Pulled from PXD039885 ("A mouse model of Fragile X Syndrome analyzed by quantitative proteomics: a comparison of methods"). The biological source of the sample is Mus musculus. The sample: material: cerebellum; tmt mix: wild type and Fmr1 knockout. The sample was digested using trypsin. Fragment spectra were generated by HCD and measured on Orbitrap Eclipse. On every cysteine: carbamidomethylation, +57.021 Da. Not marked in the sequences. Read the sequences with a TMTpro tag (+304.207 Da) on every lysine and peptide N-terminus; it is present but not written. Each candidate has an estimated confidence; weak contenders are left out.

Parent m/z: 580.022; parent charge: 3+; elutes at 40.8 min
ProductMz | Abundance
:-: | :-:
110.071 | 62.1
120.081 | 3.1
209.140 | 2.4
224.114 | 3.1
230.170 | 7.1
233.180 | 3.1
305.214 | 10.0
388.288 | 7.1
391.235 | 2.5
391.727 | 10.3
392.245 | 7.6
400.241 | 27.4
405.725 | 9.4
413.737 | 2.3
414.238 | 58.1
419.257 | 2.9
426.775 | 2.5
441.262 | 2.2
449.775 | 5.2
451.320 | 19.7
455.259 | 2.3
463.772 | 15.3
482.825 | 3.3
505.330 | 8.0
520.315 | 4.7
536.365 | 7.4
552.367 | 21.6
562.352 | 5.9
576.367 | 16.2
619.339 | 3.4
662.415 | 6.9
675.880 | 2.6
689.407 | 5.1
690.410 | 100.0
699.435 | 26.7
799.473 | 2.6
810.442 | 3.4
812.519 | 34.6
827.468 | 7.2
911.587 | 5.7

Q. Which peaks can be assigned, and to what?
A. 110.071 imm(H) | 120.081 imm(F) | 305.214 whole tag | 392.245 b1 | 405.725 b5-NH3²⁺ | 414.238 b5²⁺ | 451.320 y1 | 455.259 b6-NH3²⁺ | 463.772 b6²⁺ | 505.330 b2 | 520.315 b7²⁺ | 552.367 y2 | 576.367 b3 | 662.415 a4 | 690.410 b4 | 699.435 y3 | 799.473 a5 | 810.442 b5-NH3 | 812.519 y4 | 827.468 b5 | 911.587 y5

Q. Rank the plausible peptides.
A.
1. SIANHVLFTK, 99%

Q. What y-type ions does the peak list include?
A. y1, y2, y3, y4 and y5.